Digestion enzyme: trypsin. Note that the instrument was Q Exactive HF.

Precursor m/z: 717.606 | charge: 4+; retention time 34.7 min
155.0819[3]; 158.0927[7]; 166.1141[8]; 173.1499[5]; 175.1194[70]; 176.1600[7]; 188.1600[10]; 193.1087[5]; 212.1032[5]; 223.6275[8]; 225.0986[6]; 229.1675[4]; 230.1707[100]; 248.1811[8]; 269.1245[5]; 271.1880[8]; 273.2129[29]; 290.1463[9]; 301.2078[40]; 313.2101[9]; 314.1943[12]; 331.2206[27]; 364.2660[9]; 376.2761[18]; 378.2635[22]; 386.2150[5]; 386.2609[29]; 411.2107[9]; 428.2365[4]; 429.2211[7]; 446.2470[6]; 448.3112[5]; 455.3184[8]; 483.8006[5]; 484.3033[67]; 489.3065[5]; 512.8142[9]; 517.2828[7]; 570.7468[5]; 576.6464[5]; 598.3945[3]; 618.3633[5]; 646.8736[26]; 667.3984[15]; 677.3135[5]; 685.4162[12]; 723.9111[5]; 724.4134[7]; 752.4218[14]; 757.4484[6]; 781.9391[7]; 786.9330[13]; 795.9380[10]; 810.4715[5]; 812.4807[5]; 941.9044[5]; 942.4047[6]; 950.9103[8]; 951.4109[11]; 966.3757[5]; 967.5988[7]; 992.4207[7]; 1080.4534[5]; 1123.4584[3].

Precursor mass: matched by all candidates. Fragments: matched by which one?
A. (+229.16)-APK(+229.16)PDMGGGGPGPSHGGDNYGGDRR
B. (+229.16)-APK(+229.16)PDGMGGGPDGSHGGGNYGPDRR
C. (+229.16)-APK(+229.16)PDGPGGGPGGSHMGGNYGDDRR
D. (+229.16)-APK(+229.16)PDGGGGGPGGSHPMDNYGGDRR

(C)

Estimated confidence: 99%
Explained peaks:
| m/z | ion |
|---|---|
| 175.1194 | y1 |
| 331.2206 | y2 |
| 166.1141 | y2^2 |
| 446.2470 | y3 |
| 223.6275 | y3^2 |
| 570.7468 | y10^2 |
| 950.9103 | y20^2 |
| 301.2078 | b1 |
| 378.2635 | b3^2 |
| 967.5988 | b5 |
| 484.3033 | b5^2 |
| 512.8142 | b6^2 |
| 618.3633 | b9^2 |
| 646.8736 | b10^2 |
| 723.9111 | b12^2 |
| 752.4218 | b13^2 |
| 795.9380 | b14^2 |
| 576.6464 | b15^3 |
| 158.0927 | y1-17 |
| 313.2101 | y2-18 |
| 314.1943 | y2-17 |
| 428.2365 | y3-18 |
| 429.2211 | y3-17 |
| 992.4207 | y9-17 |
| 1123.4584 | y10-17 |
| 941.9044 | y20-18^2 |
| 942.4047 | y20-17^2 |
| 786.9330 | b14-18^2 |
| 273.2129 | a1 |
| 155.0819 | internal-GP |
| 212.1032 | internal-GPG |
| 225.0986 | internal-SH |
| 269.1245 | internal-GPGG |
| 455.3184 | internal-PK(+229.16) |
| 667.3984 | internal-PK(+229.16)PD |
| 230.1707 | whole tag |
| 724.4134 | b12^2+i |
| 951.4109 | y20^2+i |